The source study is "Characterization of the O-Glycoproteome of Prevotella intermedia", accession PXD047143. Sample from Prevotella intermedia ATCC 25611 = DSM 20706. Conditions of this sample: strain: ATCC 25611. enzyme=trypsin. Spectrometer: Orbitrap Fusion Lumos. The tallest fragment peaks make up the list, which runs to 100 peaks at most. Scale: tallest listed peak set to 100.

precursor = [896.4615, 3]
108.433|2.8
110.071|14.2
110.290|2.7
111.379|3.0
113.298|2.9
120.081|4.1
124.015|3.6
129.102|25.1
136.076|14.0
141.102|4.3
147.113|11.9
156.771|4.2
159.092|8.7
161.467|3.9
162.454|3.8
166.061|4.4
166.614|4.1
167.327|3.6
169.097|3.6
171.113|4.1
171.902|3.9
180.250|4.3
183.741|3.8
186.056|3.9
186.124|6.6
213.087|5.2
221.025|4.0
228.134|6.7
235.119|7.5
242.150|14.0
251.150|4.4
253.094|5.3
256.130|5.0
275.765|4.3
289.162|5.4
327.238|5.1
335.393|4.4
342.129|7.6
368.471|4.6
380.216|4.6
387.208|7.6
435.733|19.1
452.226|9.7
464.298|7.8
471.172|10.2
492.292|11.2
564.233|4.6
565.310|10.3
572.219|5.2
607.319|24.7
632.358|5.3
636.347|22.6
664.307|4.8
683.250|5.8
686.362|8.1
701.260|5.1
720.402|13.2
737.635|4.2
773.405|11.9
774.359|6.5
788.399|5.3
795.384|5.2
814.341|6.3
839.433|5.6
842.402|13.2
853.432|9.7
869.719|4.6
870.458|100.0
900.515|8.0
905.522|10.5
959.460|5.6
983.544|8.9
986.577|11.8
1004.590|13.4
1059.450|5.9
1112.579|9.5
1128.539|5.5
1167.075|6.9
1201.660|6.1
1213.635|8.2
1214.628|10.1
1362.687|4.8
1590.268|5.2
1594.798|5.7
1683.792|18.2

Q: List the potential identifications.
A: AGLLHDIGKVPDEETELPHALYGGR, 99%

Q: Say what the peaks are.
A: imm(H) = 110.071, imm(Y) = 136.076, int GL = 171.113, int GK = 186.124, int PD = 213.087, int PH = 235.119, b3 = 242.150, int LH = 251.150, int HD = 253.094, y3 = 289.162, int PDE = 342.129, b8-H2O 2+ = 380.216, y7 2+ = 387.208, y8 2+ = 435.733, y4 = 452.226, a5 = 464.298, int PDEE = 471.172, b5 = 492.292, y5 = 565.310, int PDEET = 572.219, b6 = 607.319, y6 = 636.347, int PDEETE = 701.260, b7 = 720.402, y7 = 773.405, b15 2+ = 788.399, y15 2+ = 842.402, y8-NH3 = 853.432, y8 = 870.458, b9 = 905.522, y9 = 983.544, b10-H2O = 986.577, b10 = 1004.590, y10 = 1112.579, y21 2+ = 1167.075, y11 = 1213.635, y22-H2O 2+ = 1214.628, y15 = 1683.792

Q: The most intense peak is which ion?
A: The ion y8 gives the peak at m/z 870.458; it corresponds to the last 8 residues (PHALYGGR), charge 1+.

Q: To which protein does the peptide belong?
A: Ribonuclease Y (rny, A0A2M8TSH2), residues 356 to 380.

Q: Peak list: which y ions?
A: y3, y4, y5, y6, y7, y8, y9, y10, y11, y15 and y21.